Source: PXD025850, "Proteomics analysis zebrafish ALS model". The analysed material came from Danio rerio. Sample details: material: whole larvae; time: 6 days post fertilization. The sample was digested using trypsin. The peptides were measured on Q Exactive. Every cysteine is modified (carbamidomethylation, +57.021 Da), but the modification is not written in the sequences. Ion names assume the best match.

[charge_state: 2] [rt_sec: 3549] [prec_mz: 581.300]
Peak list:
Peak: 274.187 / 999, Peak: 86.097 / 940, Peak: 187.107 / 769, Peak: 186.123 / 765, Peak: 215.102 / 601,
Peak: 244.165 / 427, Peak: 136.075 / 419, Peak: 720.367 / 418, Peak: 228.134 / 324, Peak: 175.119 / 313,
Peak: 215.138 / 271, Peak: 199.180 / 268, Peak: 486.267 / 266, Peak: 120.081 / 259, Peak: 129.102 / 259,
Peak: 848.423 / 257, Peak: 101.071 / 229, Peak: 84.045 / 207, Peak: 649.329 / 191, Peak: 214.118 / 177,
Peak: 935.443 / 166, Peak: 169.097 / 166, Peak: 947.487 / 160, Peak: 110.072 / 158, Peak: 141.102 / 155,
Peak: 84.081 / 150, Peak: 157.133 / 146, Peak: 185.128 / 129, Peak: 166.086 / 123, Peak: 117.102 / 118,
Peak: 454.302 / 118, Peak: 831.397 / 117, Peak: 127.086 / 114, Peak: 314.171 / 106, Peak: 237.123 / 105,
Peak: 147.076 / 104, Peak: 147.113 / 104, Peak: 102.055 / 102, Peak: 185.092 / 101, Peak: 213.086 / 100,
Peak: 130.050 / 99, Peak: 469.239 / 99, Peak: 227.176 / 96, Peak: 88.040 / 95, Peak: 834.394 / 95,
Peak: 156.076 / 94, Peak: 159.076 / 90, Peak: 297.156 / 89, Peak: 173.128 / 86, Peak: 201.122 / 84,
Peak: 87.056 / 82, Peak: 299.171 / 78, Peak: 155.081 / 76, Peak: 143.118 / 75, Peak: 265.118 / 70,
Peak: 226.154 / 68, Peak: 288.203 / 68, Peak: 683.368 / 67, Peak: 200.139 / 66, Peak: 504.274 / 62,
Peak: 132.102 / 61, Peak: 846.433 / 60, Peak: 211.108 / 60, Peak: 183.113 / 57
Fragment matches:
- y1 +R, 175.119
- y2 +V, 274.187
- y4 +PD, 486.267
- y5 +Y, 649.329
- y6 +A, 720.367
- y7 +Q, 848.423
- y8 +V, 947.487
- b2 +DV, 215.102
- b3 +V, 314.171
- y4-NH3, 469.239
- y7-NH3, 831.397
- a1, 88.040
- a2, 187.107
- internal VQA, 299.171
- imm. Q-NH3, 84.045
- imm. Q, 101.071
- imm. Y, 136.075
Suggested sequence: DVVQAYPDVR (confidence 99%)
Modifications: none | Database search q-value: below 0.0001 | Precursor neutral mass: 1160.585 Da